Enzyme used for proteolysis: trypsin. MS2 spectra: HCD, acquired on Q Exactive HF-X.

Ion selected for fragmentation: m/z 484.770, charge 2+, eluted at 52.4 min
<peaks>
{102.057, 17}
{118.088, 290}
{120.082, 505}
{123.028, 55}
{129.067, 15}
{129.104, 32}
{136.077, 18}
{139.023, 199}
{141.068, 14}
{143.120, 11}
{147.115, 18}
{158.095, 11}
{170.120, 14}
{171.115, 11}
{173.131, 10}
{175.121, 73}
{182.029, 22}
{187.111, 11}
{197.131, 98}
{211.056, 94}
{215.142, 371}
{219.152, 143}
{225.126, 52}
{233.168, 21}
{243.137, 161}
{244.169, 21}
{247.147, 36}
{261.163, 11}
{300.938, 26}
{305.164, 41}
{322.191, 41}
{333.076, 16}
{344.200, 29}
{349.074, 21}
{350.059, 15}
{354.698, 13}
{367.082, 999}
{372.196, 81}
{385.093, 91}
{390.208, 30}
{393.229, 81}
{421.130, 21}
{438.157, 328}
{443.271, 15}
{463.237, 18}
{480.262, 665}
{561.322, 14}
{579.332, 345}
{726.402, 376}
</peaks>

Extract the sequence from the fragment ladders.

The precursor sits at m/z 484.770 with charge 2+, so the neutral mass is 967.525 Da.

Take water plus a proton (19.018) as the start and read the y series from the C-terminus:
y1 175.121: +156.103 = R
y2 322.191: +147.070 = F
y3 393.229: +71.038 = A
y4 480.262: +87.033 = S
y5 579.332: +99.070 = V
y6 726.402: +147.070 = F
Subtract the last y ion from the whole peptide (MH+): 242.13 = a gap that fits E + L/I, or K + N (order open)

b series, reading in from the N-terminus, initial value a proton (1.007):
b2 243.137: +242.130 = a gap that fits E + L/I, or K + N (order open)
b3 390.208: +147.071 = F

Sequence with mass gaps: [gap 242.130]FVSAFR.

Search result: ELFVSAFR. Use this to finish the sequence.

- EL: calculated 242.127, observed 242.130
The peptide's calculated mass is 967.513 Da.

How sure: very high
Peak labels: y1 +R at 175.121 | y2 +F at 322.191 | y3 +A at 393.229 | y4 +S at 480.262 | y5 +V at 579.332 | y6 +F at 726.402 | b2 +EL at 243.137 | b3 +F at 390.208 | y1-NH3 at 158.095 | y2-NH3 at 305.164 | y4-NH3 at 463.237 | y5-H2O at 561.322 | y6-H2O 2+ at 354.698 | b2-H2O at 225.126 | b3-H2O at 372.196 | a1 at 102.057 | a2 at 215.142 | VS internal at 187.111 | FV-CO internal at 219.152 | LF-CO internal at 233.168 | FV internal at 247.147 | LF internal at 261.163 | imm F at 120.082